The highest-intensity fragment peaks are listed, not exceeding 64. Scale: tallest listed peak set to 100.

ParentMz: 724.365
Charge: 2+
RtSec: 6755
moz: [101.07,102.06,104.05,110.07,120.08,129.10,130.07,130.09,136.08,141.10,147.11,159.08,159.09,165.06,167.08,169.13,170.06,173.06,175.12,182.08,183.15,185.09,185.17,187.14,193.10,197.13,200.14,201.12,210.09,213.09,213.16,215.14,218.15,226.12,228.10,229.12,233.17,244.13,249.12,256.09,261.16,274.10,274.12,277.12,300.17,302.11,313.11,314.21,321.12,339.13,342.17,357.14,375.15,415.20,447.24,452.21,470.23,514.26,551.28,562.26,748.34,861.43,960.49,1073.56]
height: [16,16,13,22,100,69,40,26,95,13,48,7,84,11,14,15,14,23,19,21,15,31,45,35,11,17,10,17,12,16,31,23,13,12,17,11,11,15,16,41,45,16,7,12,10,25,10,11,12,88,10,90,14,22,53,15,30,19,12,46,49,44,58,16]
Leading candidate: DGTTIVLWDWNK [99%]
Share of listed intensity explained: 45%; Bond coverage: 10 of 11; Neutral mass: 1446.715 Da
Peak labels: 129.10 -> y1-H2O, 130.09 -> y1-NH3, 147.11 -> y1, 159.09 -> Imm-W, 173.06 -> b2, 244.13 -> y2-NH3, 256.09 -> b3-H2O, 261.16 -> y2, 274.10 -> b3, 314.21 -> internal-TIV, 357.14 -> b4-H2O, 375.15 -> b4, 415.20 -> internal-LWD, 447.24 -> y3, 470.23 -> b5-H2O, 514.26 -> internal-VLWD, 562.26 -> y4, 748.34 -> y5, 861.43 -> y6, 960.49 -> y7

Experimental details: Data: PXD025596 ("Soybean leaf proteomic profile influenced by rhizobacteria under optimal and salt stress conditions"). The sample originates from Glycine max. Experimental condition: material: leaf; setting: growth chamber, vermiculite; time: 28 days after planting. Peptides were produced with trypsin as the protease. For these measurements the instrument was Q Exactive HF.